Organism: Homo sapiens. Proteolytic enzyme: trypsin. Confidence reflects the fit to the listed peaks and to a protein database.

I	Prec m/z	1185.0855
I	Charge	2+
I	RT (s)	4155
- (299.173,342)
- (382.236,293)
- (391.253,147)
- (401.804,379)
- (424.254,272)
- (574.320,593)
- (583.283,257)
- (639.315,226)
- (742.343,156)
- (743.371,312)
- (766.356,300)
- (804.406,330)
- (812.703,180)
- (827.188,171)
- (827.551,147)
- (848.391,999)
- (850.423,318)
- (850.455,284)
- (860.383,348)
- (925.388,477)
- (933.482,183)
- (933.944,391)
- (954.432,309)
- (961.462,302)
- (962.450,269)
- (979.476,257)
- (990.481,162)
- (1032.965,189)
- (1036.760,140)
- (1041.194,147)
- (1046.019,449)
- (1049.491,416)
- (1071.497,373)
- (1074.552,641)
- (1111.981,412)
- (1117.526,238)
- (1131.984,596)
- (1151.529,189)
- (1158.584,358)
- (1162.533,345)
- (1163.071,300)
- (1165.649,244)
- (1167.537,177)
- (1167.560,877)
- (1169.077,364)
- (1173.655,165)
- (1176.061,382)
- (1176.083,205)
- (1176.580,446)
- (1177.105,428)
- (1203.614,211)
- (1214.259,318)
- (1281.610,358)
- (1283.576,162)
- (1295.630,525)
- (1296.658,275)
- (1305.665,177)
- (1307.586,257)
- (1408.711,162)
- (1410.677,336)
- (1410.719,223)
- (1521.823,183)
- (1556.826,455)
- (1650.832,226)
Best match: (+57.02)-LQQYEEIIQSTEEFENALK
Probability: 65%
Fragment matches:
848.391	b6
1167.560	y10
1074.552	b8
574.320	y5
1295.630	y11
1176.580	parent-NH3^2
299.173	b2
850.423	y7
961.462	b7
962.450	y8-NH3
979.476	y8
639.315	y11-H2O^2
1650.832	y14
1176.083	parent-H2O^2
1408.711	y12